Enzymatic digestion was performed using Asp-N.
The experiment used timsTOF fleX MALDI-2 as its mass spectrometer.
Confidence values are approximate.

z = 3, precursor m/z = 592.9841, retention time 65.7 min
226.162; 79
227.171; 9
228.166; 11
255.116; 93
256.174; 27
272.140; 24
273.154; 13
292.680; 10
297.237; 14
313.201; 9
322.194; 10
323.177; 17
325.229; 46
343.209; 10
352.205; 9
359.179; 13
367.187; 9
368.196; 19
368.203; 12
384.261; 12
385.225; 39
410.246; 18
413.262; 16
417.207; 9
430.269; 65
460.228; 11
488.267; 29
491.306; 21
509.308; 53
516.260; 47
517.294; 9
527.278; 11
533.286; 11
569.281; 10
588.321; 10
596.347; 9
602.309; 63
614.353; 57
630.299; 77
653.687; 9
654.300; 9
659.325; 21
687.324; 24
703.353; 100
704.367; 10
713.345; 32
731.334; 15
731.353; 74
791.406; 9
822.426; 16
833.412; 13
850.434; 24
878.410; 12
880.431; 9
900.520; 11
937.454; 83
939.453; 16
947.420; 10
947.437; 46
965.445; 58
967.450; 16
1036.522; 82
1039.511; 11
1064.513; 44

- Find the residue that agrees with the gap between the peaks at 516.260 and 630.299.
  Observed 114.039, residue mass 114.043, matched to asparagine (N).

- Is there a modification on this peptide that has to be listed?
  No, none to report.

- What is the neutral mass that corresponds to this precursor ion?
  (m/z − 1.00728) × 3 = 1775.930 Da.

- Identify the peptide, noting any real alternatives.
  1) DRIMNTFSVVPSPKVS	0.99

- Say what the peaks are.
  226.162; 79 ?
227.171; 9 ?
228.166; 11 ?
255.116; 93 ?
256.174; 27 ?
272.140; 24 b(2)
273.154; 13 ?
292.680; 10 ?
297.237; 14 ?
313.201; 9 ?
322.194; 10 ?
323.177; 17 ?
325.229; 46 ?
343.209; 10 ?
352.205; 9 ?
359.179; 13 ?
367.187; 9 ?
368.196; 19 b(3)-NH3
368.203; 12 ?
384.261; 12 ?
385.225; 39 b(3)
410.246; 18 ?
413.262; 16 ?
417.207; 9 ?
430.269; 65 y(4)
460.228; 11 ?
488.267; 29 a(4)
491.306; 21 ?
509.308; 53 int PSPKV
516.260; 47 b(4)
517.294; 9 y(5)
527.278; 11 ?
533.286; 11 ?
569.281; 10 ?
588.321; 10 ?
596.347; 9 y(6)-H2O
602.309; 63 a(5)
614.353; 57 y(6)
630.299; 77 b(5)
653.687; 9 ?
654.300; 9 ?
659.325; 21 ?
687.324; 24 ?
703.353; 100 a(6)
704.367; 10 ?
713.345; 32 b(6)-H2O
731.334; 15 ?
731.353; 74 b(6)
791.406; 9 ?
822.426; 16 ?
833.412; 13 ?
850.434; 24 ?
878.410; 12 b(7)
880.431; 9 ?
900.520; 11 ?
937.454; 83 a(8)
939.453; 16 ?
947.420; 10 ?
947.437; 46 b(8)-H2O
965.445; 58 b(8)
967.450; 16 ?
1036.522; 82 a(9)
1039.511; 11 ?
1064.513; 44 b(9)